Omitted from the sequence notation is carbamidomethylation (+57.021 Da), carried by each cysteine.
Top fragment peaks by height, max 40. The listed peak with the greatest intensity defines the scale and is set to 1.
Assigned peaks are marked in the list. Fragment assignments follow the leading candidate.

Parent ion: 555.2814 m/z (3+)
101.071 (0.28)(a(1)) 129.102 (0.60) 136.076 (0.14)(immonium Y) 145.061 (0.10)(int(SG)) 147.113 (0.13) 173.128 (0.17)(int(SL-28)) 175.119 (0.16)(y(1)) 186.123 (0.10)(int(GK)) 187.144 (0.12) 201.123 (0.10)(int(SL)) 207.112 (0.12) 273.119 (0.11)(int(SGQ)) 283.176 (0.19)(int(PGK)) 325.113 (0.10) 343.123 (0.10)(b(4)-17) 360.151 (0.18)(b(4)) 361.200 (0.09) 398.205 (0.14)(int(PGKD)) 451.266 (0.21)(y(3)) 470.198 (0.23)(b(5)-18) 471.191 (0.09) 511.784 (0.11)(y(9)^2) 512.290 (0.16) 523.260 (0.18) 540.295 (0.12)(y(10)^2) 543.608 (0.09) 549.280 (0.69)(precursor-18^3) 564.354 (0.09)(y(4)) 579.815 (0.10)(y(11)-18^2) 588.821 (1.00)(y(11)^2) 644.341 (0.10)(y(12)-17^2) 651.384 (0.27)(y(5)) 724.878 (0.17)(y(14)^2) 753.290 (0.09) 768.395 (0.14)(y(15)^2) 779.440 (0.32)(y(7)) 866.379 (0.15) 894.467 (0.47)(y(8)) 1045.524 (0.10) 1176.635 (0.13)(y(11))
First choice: QSSGQPGKDGASLYIR
Estimated confidence: secure, 99%
Next best: n/a
Modifications: none
Chemical formula: C70H114N22O25
Monoisotopic mass: 1662.8325 Da
Matched intensity: 75%
Backbone bonds with an ion: 12 of 15
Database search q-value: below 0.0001
Taxon: Bacteroides intestinalis
Neutral mass: 1662.822 Da

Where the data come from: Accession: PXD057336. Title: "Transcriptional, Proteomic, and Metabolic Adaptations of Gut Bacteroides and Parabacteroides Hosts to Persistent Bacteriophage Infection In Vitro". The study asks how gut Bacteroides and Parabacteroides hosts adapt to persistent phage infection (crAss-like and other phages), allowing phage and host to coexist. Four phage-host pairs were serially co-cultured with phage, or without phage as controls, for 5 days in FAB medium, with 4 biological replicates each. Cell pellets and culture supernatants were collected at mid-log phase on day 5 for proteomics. Proteolysis was carried out with trypsin. These are HCD spectra acquired on Orbitrap Exploris 480.